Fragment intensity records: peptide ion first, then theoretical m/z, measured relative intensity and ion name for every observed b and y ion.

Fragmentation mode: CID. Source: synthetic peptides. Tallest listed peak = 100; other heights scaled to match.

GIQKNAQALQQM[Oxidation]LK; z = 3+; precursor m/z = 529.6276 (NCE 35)
[171.113,7] <b2>; [204.120,1] <y3(2+)>; [214.137,1] <b4(2+)>; [260.197,3] <y2>;
[268.149,1] <y4(2+)>; [271.158,1] <b5(2+)>; [299.171,5] <b3>; [306.677,1] <b6(2+)>;
[332.178,8] <y5(2+)>; [370.706,14] <b7(2+)>; [388.720,17] <y6(2+)>; [406.225,36] <b8(2+)>;
[407.232,17] <y3>; [424.239,10] <y7(2+)>; [427.266,4] <b4>; [462.767,42] <b9(2+)>;
[488.268,6] <y8(2+)>; [523.787,5] <y9(2+)>; [535.291,12] <y4>; [541.309,1] <b5>;
[580.808,2] <y10(2+)>; [590.825,13] <b11(2+)>; [612.346,6] <b6>; [644.856,22] <y11(2+)>;
[663.349,83] <y5>; [664.343,41] <b12(2+)>; [708.885,100] <y12(2+)>; [720.885,29] <b13(2+)>;
[740.405,10] <b7>; [765.427,1] <y13(2+)>; [776.433,20] <y6>; [811.442,28] <b8>;
[847.471,14] <y7>; [924.526,5] <b9>; [975.529,1] <y8>; [1052.585,1] <b10>;
[1160.609,1] <y10>; [1180.643,1] <b11>

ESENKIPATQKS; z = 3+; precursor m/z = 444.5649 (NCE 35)
[217.082,1] <b2>; [232.129,1] <y4(2+)>; [234.145,1] <y2>; [267.648,1] <y5(2+)>;
[294.635,1] <b5(2+)>; [316.174,100] <y6(2+)>; [346.124,1] <b3>; [351.177,6] <b6(2+)>;
[362.203,2] <y3>; [372.716,5] <y7(2+)>; [399.703,1] <b7(2+)>; [436.764,3] <y8(2+)>;
[460.167,1] <b4>; [463.251,11] <y4>; [493.785,5] <y9(2+)>; [534.288,8] <y5>;
[549.775,1] <b10(2+)>; [558.306,4] <y10(2+)>; [588.262,3] <b5>; [601.822,1] <y11(2+)>;
[631.341,58] <y6>; [701.346,6] <b6>; [744.425,1] <y7>; [869.436,1] <b8>;
[1098.543,1] <b10>

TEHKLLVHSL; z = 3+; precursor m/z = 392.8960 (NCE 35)
[132.102,5] <y1>; [219.134,18] <y2>; [228.134,1] <y4(2+)>; [231.098,23] <b2>;
[248.629,5] <b4(2+)>; [284.676,5] <y5(2+)>; [305.171,20] <b5(2+)>; [341.218,7] <y6(2+)>;
[356.193,4] <y3>; [361.713,22] <b6(2+)>; [368.156,7] <b3>; [405.266,7] <y7(2+)>;
[411.248,2] <b7(2+)>; [455.261,18] <y4>; [473.795,100] <y8(2+)>; [479.777,55] <b8(2+)>;
[496.251,9] <b4>; [523.293,28] <b9(2+)>; [538.317,9] <y9(2+)>; [568.345,16] <y5>;
[609.336,3] <b5>; [681.429,5] <y6>; [722.420,1] <b6>; [809.524,1] <y7>;
[821.488,1] <b7>

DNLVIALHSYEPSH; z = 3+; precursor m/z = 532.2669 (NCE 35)
[156.077,5] <y1>; [230.077,53] <b2>; [235.106,2] <y4(2+)>; [243.109,2] <y2>;
[316.637,3] <y5(2+)>; [340.162,8] <y3>; [343.161,53] <b3>; [360.153,2] <y6(2+)>;
[428.683,12] <y7(2+)>; [438.751,10] <b8(2+)>; [442.230,45] <b4>; [469.204,7] <y4>;
[482.267,10] <b9(2+)>; [485.225,21] <y8(2+)>; [520.743,100] <y9(2+)>; [555.314,13] <b5>;
[563.798,5] <b10(2+)>; [632.267,9] <y5>; [676.846,7] <b12(2+)>; [683.362,96] <y12(2+)>;
[719.299,12] <y6>; [720.362,12] <b13(2+)>; [739.435,4] <b7>; [740.383,7] <y13(2+)>;
[856.358,2] <y7>; [876.494,3] <b8>; [963.526,1] <b9>; [969.442,1] <y8>;
[1040.480,1] <y9>; [1126.589,1] <b10>; [1153.564,1] <y10>; [1252.632,1] <y11>;
[1255.632,1] <b11>

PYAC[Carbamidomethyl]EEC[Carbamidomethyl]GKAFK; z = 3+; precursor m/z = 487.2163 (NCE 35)
[147.113,2] <y1>; [183.113,1] <y3(2+)>; [247.160,1] <y4(2+)>; [261.123,12] <b2>;
[275.671,2] <y5(2+)>; [294.181,3] <y2>; [332.160,6] <b3>; [355.686,10] <y6(2+)>;
[365.218,4] <y3>; [420.208,4] <y7(2+)>; [492.191,3] <b4>; [493.313,1] <y4>;
[550.335,8] <y5>; [564.744,12] <y9(2+)>; [583.734,42] <b10(2+)>; [600.263,100] <y10(2+)>;
[621.234,9] <b5>; [657.268,5] <b11(2+)>; [681.794,57] <y11(2+)>; [710.365,8] <y6>;
[750.276,5] <b6>; [839.408,2] <y7>; [910.307,1] <b7>; [967.328,1] <b8>;
[968.451,3] <y8>; [1095.423,1] <b9>; [1128.481,1] <y9>; [1166.460,1] <b10>

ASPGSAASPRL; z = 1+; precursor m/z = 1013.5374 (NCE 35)
[313.151,3] <b4>; [385.256,19] <y3>; [400.183,2] <b5>; [471.220,21] <b6>;
[472.288,9] <y4>; [542.257,6] <b7>; [543.325,7] <y5>; [614.362,20] <y6>;
[629.289,13] <b8>; [701.394,5] <y7>; [726.342,1] <b9>; [758.416,7] <y8>;
[855.468,52] <y9>; [882.443,100] <b10>; [942.500,6] <y10>